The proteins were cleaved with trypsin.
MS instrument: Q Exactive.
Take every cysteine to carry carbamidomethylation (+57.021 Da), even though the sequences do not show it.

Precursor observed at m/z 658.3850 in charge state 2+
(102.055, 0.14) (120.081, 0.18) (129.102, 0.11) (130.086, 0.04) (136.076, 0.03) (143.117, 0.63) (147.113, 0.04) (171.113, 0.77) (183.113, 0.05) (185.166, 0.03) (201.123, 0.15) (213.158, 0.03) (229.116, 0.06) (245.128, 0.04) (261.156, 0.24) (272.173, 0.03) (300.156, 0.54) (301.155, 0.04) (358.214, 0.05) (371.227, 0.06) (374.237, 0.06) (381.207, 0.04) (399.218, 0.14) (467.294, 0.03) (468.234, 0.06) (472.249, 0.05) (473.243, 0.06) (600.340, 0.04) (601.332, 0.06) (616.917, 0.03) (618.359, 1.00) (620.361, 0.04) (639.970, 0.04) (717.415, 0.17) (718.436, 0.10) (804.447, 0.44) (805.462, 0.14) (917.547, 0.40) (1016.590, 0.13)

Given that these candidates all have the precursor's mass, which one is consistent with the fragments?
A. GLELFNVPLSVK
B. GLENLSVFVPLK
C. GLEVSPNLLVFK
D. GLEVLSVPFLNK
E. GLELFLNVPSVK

D, which is GLEVLSVPFLNK.

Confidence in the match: 99%
Identified fragments:
618.359  y5
171.113  b2
143.117  a2
300.156  b3
804.447  y7
917.547  y8
261.156  y2
120.081  imm. F
201.123  LS internal
102.055  imm. E
399.218  b4
129.102  y1-H2O
601.332  y5-NH3
229.116  EV internal
374.237  y3
371.227  a4
358.214  PFL internal
183.113  LS-H2O internal
245.128  PF internal
147.113  y1
381.207  b4-H2O
130.086  y1-NH3
185.166  VL-CO internal
213.158  VL internal